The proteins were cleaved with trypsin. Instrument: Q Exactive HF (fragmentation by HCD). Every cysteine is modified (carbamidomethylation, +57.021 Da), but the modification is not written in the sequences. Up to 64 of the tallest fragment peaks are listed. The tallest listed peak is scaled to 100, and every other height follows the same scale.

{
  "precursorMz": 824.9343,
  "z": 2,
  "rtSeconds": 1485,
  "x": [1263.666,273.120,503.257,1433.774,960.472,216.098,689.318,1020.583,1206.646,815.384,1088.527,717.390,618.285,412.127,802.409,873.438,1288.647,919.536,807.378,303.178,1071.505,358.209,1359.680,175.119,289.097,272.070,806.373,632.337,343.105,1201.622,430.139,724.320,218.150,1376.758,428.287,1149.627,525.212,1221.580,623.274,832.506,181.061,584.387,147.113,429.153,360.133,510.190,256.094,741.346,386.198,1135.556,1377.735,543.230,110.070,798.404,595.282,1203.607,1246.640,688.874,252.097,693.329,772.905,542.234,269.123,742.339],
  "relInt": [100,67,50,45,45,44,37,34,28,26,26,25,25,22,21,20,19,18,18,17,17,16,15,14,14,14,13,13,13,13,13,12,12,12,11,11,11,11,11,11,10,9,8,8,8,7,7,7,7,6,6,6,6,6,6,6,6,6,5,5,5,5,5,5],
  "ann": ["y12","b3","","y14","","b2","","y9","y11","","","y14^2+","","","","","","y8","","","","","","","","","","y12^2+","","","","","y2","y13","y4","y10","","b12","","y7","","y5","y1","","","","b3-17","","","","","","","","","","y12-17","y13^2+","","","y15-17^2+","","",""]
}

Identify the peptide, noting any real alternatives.
1. SQGLGGETSTFRPIAK [confident, 99%]

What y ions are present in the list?
y1, y2, y4, y5, y7, y8, y9, y10, y11, y12, y13 and y14.